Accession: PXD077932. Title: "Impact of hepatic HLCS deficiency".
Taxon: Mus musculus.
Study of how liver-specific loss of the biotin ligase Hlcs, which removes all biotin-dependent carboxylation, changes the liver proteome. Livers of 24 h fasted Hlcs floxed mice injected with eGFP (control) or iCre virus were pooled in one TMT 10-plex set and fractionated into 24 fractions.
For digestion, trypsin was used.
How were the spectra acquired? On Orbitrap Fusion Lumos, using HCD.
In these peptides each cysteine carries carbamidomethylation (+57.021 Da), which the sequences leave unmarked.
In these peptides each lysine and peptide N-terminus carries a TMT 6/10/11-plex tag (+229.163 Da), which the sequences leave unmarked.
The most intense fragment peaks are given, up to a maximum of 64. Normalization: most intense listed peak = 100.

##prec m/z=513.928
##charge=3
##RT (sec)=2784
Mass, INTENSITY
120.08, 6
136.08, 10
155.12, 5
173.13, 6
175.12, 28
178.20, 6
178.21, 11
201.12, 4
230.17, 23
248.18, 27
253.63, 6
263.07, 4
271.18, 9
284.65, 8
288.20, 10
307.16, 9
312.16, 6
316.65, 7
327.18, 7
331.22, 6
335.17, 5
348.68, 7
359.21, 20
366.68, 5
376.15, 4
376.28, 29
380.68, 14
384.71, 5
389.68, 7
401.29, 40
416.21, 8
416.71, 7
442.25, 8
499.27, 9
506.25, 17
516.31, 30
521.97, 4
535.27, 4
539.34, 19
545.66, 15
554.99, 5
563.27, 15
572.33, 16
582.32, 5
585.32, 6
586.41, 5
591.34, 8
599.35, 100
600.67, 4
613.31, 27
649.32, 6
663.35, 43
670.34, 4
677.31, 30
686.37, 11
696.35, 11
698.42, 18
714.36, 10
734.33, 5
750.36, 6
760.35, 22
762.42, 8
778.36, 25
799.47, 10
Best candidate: EM[Oxidation]GNTVM[Oxidation]DIIR, 99%
Calculated monoisotopic mass: 1538.7636 Da; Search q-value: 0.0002; Protein match: CD82 antigen (Cd82, P40237); Location: 116-126; Organism: Mus musculus
Peak labels:
* 175.12 = y1
* 230.17 = whole tag
* 271.18 = y2-NH3
* 288.20 = y2
* 331.22 = a1
* 359.21 = b1
* 376.15 = int. M[Oxidation]DI
* 401.29 = y3
* 442.25 = b2-CH4SO
* 499.27 = b3-CH4SO
* 506.25 = b2
* 516.31 = y4
* 535.27 = a3
* 563.27 = b3
* 599.35 = y5-CH4SO
* 613.31 = b4-CH4SO
* 649.32 = a4
* 663.35 = y5
* 677.31 = b4
* 698.42 = y6-CH4SO
* 714.36 = b5-CH4SO
* 750.36 = a5
* 760.35 = b5-H2O
* 762.42 = y6
* 778.36 = b5
* 799.47 = y7-CH4SO